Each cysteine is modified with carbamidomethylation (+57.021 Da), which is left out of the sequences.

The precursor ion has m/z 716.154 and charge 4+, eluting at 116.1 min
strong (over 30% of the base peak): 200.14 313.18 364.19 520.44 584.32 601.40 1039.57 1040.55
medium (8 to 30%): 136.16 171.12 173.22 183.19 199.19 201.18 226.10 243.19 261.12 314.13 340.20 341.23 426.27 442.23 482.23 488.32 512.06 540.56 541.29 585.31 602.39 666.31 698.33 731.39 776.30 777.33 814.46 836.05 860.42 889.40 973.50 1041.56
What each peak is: y4 = 488.32; y5 = 601.40; y7 = 814.46; y9 = 1039.57; y9^2 = 520.44; b2 = 200.14; b3 = 313.18; b4 = 426.27; y5-17 = 584.32; y5+i = 602.39; y9+i = 1040.55
Interpretation: AQILQQAGTSVLAQANQVPQNVLSLLR as its M+1 isotope
Match confidence: about even, 60%
Also possible: AQILQQ[+0.9840]AGTSVLAQANQVPQNVLSLLR, less likely, 10%; AQILQ[+0.9840]QAGTSVLAQANQVPQNVLSLLR, less likely, 5%; AQILQQAGTSVLAQAN[+0.9840]QVPQNVLSLLR, less likely, 5%

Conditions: The analysed material came from Salmonella phage SPN3US. Digested with trypsin. Acquired on Orbitrap Fusion Lumos. Fragment m/z values are accurate only to about 0.5.